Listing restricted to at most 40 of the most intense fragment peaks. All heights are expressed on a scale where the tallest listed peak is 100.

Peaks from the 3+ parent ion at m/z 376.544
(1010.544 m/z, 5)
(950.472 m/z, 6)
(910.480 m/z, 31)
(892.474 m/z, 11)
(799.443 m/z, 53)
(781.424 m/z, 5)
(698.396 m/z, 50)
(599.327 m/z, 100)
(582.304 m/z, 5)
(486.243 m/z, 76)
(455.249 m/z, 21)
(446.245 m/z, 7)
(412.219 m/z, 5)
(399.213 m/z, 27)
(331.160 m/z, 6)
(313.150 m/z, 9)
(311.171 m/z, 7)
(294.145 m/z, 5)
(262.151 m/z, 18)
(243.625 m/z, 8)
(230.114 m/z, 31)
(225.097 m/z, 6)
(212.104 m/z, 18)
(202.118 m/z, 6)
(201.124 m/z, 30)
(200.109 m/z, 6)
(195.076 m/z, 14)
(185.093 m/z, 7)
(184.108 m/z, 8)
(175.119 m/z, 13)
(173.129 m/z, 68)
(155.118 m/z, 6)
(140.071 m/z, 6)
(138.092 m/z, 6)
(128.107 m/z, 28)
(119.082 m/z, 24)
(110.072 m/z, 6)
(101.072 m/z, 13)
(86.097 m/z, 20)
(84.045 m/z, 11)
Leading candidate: VTQTVLSHSR
Est. probability: 0.99
Alternatives: none
Modifications: none | Molecular formula: C47H82N16O16 | Explained intensity: 83% | Bonds covered: 8 of 9 | Protein match: Biotin carboxylase (SMACR_09567, A0A8S8ZG96) | Protein positions: 959-968 | Organism: Sordaria macrospora | Order taken from the database: V1-T2
Fragment annotation: 84.045 immonium Q-17 | 86.097 immonium L/I | 101.072 immonium Q | 110.072 immonium H | 173.129 a2 | 175.119 y1 | 200.109 y3^2 | 201.124 b2 | 202.118 int. TQ-28 | 212.104 int. TQ-18 | 225.097 int. SH | 230.114 int. TQ | 243.625 y4^2 | 262.151 y2 | 311.171 b3-18 | 313.150 int. TQT-18 | 331.160 int. TQT | 399.213 y3 | 412.219 b4-18 | 455.249 y8-18^2 | 486.243 y4 | 582.304 y5-17 | 599.327 y5 | 698.396 y6 | 799.443 y7 | 910.480 y8-17 | 1010.544 y9-18

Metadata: The sample is from Sordaria macrospora. Recorded for this sample: material: mycelium; medium: Sordaria Westergaard's medium with 50 nM biotin and 40 mg/L arginine; time: 4 days growth; treatment: biotin boost 10 µM, 30 min; extract: biotin affinity purification (Strep-Tactin). Cleavage enzyme: trypsin. Source instrument: Q Exactive HF. Multiply charged fragments may be listed at their singly charged m/z, since the data were charge-deconvoluted.